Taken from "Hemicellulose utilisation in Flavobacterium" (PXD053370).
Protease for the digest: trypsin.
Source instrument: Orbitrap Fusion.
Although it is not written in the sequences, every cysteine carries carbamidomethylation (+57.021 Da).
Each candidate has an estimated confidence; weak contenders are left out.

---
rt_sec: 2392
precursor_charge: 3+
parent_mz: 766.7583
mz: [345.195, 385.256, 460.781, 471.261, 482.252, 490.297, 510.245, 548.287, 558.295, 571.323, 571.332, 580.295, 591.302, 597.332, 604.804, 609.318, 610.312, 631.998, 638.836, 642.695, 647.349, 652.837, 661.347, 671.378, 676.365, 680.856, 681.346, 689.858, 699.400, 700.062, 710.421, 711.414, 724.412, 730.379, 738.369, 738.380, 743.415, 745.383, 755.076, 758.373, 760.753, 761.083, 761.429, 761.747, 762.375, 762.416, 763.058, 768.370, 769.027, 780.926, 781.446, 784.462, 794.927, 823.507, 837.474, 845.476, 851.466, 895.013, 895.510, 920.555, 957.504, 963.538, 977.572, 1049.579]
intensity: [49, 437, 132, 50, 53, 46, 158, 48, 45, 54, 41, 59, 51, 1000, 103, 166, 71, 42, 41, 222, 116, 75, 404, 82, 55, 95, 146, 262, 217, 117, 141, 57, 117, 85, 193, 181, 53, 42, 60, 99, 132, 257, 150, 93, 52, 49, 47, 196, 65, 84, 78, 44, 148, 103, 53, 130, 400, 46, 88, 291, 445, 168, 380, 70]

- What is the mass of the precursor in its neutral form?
  M = (m/z − 1.00728) × 3 = 2297.253 Da.

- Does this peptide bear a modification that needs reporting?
  No, there is none to report.

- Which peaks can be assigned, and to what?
  y(3) = 385.26; y(8)^2 = 460.78; a(5) = 482.25; b(5) = 510.25; b(6)-H2O = 591.30; y(5) = 597.33; b(11)^2 = 604.80; b(6) = 609.32; b(12)-NH3^2 = 652.84; b(12)^2 = 661.35; b(13)-H2O^2 = 680.86; b(13)-NH3^2 = 681.35; b(13)^2 = 689.86; y(19)^3 = 699.40; y(6) = 710.42; y(13)^2 = 724.41; b(14)^2 = 738.38; precursor-H2O^3 = 760.75; precursor-NH3^3 = 761.08; b(15)^2 = 794.93; y(7) = 823.51; y(15)^2 = 845.48; b(16)^2 = 851.47; y(16)^2 = 895.01; y(16)^2 M+1 = 895.51; y(8) = 920.56; b(18)^2 = 957.50; y(17)^2 = 963.54; y(9) = 977.57

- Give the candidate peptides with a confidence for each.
  AMGIHVELKDNLGPIIPDPIR [confident, 99%]